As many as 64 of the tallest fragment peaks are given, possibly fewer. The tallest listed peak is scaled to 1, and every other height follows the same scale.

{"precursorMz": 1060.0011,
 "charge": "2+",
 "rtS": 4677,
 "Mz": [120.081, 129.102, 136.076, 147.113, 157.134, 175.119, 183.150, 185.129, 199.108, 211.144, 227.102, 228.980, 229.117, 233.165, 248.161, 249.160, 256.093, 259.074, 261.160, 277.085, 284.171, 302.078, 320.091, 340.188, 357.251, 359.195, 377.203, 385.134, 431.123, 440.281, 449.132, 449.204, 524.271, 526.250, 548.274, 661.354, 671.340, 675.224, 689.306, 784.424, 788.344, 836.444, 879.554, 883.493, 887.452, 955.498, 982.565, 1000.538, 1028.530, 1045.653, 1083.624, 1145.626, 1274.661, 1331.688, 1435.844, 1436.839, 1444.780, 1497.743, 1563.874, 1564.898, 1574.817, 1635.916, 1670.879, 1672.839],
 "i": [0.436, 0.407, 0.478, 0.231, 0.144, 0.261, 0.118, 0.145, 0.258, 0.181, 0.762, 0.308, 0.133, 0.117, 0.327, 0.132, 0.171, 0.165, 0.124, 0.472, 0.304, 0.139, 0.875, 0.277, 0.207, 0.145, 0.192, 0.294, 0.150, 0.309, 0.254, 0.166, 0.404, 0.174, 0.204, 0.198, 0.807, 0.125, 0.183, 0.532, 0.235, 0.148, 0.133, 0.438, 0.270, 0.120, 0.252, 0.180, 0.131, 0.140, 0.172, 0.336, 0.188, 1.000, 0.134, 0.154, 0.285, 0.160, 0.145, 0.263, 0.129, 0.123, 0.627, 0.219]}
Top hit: GDM[Oxidation]EPEIGEYVVIFFE[Methyl]SK (0.40); alternatively GDM[Oxidation]EPEIGEYVVIFFESK[Methyl] (0.10)
Same sequence; the site is what is uncertain.
Neutral mass: 2117.988 Da
Assignments (best match):
immonium F: 120.081
y1-H2O: 129.102
immonium Y: 136.076
y1: 147.113
int. EP-CO: 199.108
int. EP: 227.102
int. IF-CO: 233.165
b3-CH4SO: 256.093
int. M[Oxidation]E-H2O: 259.074
int. IF: 261.160
int. M[Oxidation]E: 277.085
b3-H2O: 302.078
b3: 320.091
int. PEI: 340.188
y3-H2O: 359.195
y3: 377.203
b4-CH4SO: 385.134
b4-H2O: 431.123
b4: 449.132
int. GEYV: 449.204
y4: 524.271
int. PEIGE: 526.250
y5: 671.340
b6: 675.224
y6: 784.424
y7: 883.493
y8: 982.565
y9: 1145.626
y10: 1274.661
y11: 1331.688
y12: 1444.780
y14: 1670.879

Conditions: Recorded for this sample: organism: Metallosphaera javensis and Candidatus Micrarchaeota ARM-1; material: whole cells; treatment: co-culture with symbiont ARM-1. The digesting enzyme was trypsin. Instrument used: Orbitrap Exploris 480. Fragmentation used: HCD.